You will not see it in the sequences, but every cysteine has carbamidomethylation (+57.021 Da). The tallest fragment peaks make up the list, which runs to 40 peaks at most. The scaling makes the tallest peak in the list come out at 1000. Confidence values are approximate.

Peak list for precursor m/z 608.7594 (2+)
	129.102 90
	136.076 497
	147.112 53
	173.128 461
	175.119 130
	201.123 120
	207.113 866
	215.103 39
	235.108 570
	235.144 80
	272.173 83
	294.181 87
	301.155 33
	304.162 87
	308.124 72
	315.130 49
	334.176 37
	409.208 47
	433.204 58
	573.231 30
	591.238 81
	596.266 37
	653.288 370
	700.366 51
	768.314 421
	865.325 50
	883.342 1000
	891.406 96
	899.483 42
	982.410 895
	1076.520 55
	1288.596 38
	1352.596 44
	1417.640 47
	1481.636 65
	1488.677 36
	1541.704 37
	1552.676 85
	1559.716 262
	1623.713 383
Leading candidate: AYVDDGYEER, 0.99
Formula: C52H73N13O21
Calculated mass: 1215.5044 Da
Intensity explained: 67%
Cleavages seen: 8 of 9
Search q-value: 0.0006
Observed mass: 1215.504 Da
Peak annotations: 175.119 -> y1, 304.162 -> y2, 433.204 -> y3, 596.266 -> y4, 653.288 -> y5, 768.314 -> y6, 883.342 -> y7, 982.410 -> y8, 235.108 -> b2, 334.176 -> b3, 865.325 -> y7-H2O, 207.113 -> a2, 215.103 -> VD internal, 136.076 -> imm Y

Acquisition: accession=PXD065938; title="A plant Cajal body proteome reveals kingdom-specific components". organism=Nicotiana benthamiana. Sample details: material: leaf nuclear fractions and isolated Cajal bodies; extract: fluorescence-activated sorted nuclei and particles, crosslink reversed; method: label-free, Orbitrap Exploris 480, top20 HCD; pooled peak list. Cleavage enzyme: trypsin. Multiply charged fragments may be listed at their singly charged m/z, since the data were charge-deconvoluted.